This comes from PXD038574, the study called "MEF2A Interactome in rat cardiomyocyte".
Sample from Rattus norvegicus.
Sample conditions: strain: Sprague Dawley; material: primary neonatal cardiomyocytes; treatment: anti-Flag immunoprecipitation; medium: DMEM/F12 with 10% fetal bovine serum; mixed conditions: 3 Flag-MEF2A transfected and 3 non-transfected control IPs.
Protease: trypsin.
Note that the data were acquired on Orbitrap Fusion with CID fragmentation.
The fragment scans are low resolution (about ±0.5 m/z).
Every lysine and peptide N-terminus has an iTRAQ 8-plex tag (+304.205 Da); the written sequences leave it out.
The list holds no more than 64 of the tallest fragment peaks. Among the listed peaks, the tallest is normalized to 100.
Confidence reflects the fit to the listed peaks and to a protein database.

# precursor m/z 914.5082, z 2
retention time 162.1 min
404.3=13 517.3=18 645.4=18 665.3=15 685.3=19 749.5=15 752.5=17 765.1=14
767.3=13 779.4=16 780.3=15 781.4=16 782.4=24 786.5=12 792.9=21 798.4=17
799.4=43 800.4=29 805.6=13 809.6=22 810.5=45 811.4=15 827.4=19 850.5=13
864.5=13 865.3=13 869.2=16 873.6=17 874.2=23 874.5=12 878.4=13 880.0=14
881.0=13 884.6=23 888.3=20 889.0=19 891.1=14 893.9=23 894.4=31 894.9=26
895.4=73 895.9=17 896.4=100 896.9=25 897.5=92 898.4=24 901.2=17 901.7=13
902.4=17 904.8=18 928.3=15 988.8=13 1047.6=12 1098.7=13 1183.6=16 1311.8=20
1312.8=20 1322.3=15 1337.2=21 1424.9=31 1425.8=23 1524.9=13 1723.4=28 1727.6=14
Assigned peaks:
- y(9), 873.6
- y(11) +YF, 1183.6
- y(12) +Q, 1311.8
- y(13) +I, 1424.9
- b(1) +V, 404.3
- b(2) +I, 517.3
- b(3) +Q, 645.4
- y(12) isotope, 1312.8
- y(13) isotope, 1425.8
Peptide candidates:
1. VIQYFASIAAIGDR - very likely, 90%
Molecular formula: C77[13C]7H134N21[15N]O23
Monoisotopic mass: 1827.0197 Da
Error: -9.8 ppm
Share of listed intensity explained: 13%
Precursor neutral mass: 1827.002 Da
Residues whose order the peaks leave open: Y4-F5, A6-R14